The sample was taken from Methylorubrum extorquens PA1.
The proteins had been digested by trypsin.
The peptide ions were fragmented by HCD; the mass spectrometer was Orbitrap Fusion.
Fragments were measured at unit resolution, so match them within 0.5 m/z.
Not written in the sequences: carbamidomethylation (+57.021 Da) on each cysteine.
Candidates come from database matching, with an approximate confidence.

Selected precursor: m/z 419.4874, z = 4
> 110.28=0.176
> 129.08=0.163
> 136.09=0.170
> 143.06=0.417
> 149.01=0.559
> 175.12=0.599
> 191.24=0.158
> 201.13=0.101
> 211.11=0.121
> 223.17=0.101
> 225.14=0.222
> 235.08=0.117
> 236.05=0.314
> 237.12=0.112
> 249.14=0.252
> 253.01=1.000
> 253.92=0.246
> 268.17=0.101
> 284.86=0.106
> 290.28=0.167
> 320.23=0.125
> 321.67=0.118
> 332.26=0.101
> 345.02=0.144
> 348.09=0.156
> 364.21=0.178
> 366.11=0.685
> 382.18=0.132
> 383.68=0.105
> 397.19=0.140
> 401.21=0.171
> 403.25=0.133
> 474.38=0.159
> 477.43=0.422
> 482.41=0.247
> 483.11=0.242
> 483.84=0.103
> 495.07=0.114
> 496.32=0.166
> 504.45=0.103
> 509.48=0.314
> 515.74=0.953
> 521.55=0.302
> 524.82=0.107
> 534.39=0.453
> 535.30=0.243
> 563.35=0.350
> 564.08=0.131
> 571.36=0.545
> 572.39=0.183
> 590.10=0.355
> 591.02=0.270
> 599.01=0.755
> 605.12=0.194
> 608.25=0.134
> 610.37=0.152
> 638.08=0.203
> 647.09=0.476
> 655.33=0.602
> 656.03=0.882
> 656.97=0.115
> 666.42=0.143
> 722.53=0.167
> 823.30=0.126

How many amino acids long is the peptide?
14 residues long.

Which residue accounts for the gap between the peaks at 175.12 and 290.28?
The match is aspartate (D): gap 115.16, residue mass 115.03.

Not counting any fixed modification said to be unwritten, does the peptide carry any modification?
No, none.

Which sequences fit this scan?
{"IDHIENLIRPALDR": "near certain, 99%"}

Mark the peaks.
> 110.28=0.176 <?>
> 129.08=0.163 <?>
> 136.09=0.170 <?>
> 143.06=0.417 <?>
> 149.01=0.559 <?>
> 175.12=0.599 <y1>
> 191.24=0.158 <?>
> 201.13=0.101 <a2>
> 211.11=0.121 <b2-H2O>
> 223.17=0.101 <?>
> 225.14=0.222 <?>
> 235.08=0.117 <?>
> 236.05=0.314 <?>
> 237.12=0.112 <?>
> 249.14=0.252 <?>
> 253.01=1.000 <?>
> 253.92=0.246 <?>
> 268.17=0.101 <?>
> 284.86=0.106 <?>
> 290.28=0.167 <y2>
> 320.23=0.125 <?>
> 321.67=0.118 <?>
> 332.26=0.101 <?>
> 345.02=0.144 <?>
> 348.09=0.156 <b3-H2O>
> 364.21=0.178 <?>
> 366.11=0.685 <b3>
> 382.18=0.132 <?>
> 383.68=0.105 <?>
> 397.19=0.140 <?>
> 401.21=0.171 <?>
> 403.25=0.133 <y3>
> 474.38=0.159 <y4>
> 477.43=0.422 <y8²⁺>
> 482.41=0.247 <?>
> 483.11=0.242 <?>
> 483.84=0.103 <?>
> 495.07=0.114 <?>
> 496.32=0.166 <?>
> 504.45=0.103 <?>
> 509.48=0.314 <?>
> 515.74=0.953 <?>
> 521.55=0.302 <y13³⁺>
> 524.82=0.107 <?>
> 534.39=0.453 <y9²⁺>
> 535.30=0.243 <?>
> 563.35=0.350 <?>
> 564.08=0.131 <?>
> 571.36=0.545 <y5>
> 572.39=0.183 <y5+i>
> 590.10=0.355 <?>
> 591.02=0.270 <?>
> 599.01=0.755 <y10²⁺>
> 605.12=0.194 <?>
> 608.25=0.134 <b5>
> 610.37=0.152 <?>
> 638.08=0.203 <?>
> 647.09=0.476 <?>
> 655.33=0.602 <y11²⁺>
> 656.03=0.882 <?>
> 656.97=0.115 <?>
> 666.42=0.143 <?>
> 722.53=0.167 <b6>
> 823.30=0.126 <?>

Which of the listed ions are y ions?
y1, y2, y3, y4, y5, y8, y9, y10, y11 and y13.